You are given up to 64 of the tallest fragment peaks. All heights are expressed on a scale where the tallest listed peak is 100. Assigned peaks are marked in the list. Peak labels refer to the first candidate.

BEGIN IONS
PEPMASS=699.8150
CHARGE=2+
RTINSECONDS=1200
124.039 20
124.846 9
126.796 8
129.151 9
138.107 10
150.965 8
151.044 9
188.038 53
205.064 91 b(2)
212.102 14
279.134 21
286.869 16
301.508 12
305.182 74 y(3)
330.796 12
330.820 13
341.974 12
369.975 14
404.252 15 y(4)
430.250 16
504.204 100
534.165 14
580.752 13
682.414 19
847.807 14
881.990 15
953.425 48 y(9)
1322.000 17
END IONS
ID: GM(ox)IQGM(ox)EDTVTGK [probable]
Modifications: oxidation on M2 and oxidation on M6
Bonds covered: 4 of 12
Source protein: Elongation factor G (fusA, A0A2K8UDK0)
Position in protein: 636-648
Species: Candidatus Thiodictyon

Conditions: The sample was prepared from Candidatus Thiodictyon syntrophicum str. Cad16. Cell pellets lysed in sodium deoxycholate, sonicated, digested with iST kit; nanoLC C18 column, Q Exactive DDA, label-free quantification with MaxQuant. Recorded for this sample: strain: Cad16T; genome: GCA_002813775.1; material: cells from in situ dialysis bag culture; medium: autotrophic Pfennig's medium II; setting: Lake Cadagno chemocline, in situ. Protein cleavage by trypsin. Fragmentation was carried out by HCD, with Q Exactive as the instrument.